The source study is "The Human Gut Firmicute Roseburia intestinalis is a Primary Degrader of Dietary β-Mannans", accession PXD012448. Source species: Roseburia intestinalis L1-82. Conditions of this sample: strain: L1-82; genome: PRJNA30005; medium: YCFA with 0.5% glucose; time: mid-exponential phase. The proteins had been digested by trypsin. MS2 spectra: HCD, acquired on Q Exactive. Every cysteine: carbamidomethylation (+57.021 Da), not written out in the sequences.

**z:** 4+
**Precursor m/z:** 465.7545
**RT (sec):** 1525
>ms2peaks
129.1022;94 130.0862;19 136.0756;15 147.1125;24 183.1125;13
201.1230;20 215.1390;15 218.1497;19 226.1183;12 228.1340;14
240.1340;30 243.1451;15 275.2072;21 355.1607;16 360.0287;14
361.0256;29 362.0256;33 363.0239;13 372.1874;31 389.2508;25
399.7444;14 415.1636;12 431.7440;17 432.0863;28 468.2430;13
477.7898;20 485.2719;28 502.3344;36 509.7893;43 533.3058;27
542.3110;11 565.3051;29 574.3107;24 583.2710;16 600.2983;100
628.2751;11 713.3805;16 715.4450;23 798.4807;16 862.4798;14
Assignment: KENLDIEGVM[Oxidation]NVLNKK
How sure: 98%
PTMs: oxidation on M10 | Chemical formula: C79H138N22O27S | Calculated monoisotopic mass: 1858.9822 Da | Intensity explained: 73% | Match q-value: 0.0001 | Protein: Acetate kinase (ackA, C7GEX0)
Annotated peaks: 129.1022 y1-18, 130.0862 y1-17, 147.1125 y1, 228.1340 internal NL, 240.1340 b2-18, 243.1451 internal NK, 275.2072 y2, 355.1607 b3-17, 372.1874 b3, 389.2508 y3, 399.7444 y7-64^2, 431.7440 y7^2, 468.2430 b4-17, 477.7898 y9-64^2, 485.2719 b4, 502.3344 y4, 509.7893 y9^2, 542.3110 y10-64^2, 565.3051 y10-18^2, 574.3107 y10^2, 583.2710 b5-17, 600.2983 b5, 713.3805 b6, 715.4450 y6, 798.4807 y7-64, 862.4798 y7